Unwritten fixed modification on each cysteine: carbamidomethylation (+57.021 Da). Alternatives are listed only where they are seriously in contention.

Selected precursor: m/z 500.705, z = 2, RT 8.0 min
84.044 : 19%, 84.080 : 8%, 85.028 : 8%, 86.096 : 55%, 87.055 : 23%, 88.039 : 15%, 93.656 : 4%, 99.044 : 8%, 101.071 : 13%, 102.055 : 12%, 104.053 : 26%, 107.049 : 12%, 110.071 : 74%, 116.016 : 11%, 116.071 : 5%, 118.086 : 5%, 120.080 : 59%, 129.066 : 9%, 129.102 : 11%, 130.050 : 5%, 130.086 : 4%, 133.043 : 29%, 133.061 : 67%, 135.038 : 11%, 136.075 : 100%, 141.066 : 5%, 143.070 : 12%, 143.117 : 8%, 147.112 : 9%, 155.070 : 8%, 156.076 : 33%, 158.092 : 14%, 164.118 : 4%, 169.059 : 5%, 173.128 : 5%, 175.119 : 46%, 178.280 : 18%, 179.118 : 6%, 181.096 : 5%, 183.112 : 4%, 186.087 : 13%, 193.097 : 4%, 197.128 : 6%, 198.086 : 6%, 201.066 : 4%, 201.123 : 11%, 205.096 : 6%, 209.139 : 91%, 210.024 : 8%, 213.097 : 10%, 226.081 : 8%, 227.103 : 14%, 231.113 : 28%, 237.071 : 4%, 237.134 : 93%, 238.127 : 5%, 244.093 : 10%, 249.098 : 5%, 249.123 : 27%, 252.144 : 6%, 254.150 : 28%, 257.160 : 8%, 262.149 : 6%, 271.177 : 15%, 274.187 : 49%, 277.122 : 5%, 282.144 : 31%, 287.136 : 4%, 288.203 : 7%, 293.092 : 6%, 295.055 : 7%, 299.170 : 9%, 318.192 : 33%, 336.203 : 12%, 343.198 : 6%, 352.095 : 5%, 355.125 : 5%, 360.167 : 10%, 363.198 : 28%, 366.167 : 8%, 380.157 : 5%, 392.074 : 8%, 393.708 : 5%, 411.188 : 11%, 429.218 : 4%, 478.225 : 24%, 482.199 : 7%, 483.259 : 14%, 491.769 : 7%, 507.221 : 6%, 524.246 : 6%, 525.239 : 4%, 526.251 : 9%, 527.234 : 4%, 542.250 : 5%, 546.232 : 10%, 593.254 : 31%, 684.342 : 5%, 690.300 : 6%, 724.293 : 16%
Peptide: EFMDDTSR - 90%
Source protein: Small ribosomal subunit protein eS28 (RPS28, P62857)
Protein positions: 33-40
Taxon: Homo sapiens
Cleavage: one end was not made by the enzyme
Marked peaks: 175.119 y1, 262.149 y2, 363.198 y3, 478.225 y4, 593.254 y5, 724.293 y6, 277.122 b2, 158.092 y1-NH3, 102.055 a1, 249.123 a2, 84.044 Imm-E-H2O, 88.039 Imm-D, 104.053 Imm-M, 120.080 Imm-F

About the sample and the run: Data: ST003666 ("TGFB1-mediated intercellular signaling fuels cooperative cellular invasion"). Species: Homo sapiens. The study asks how leader and follower cell subpopulations, isolated from a collectively invading cancer cell population by image-guided selection (SaGA), communicate during cooperative invasion. Conditioned media from the two subpopulations were compared by label-free proteomics to define differences in their secreted proteins. Conditions of this sample: material: conditioned medium; strain: follower subpopulation. The digest was prepared with trypsin. The instrument was Thermo Orbitrap Fusion Lumos Tribrid, and the fragmentation method was HCD.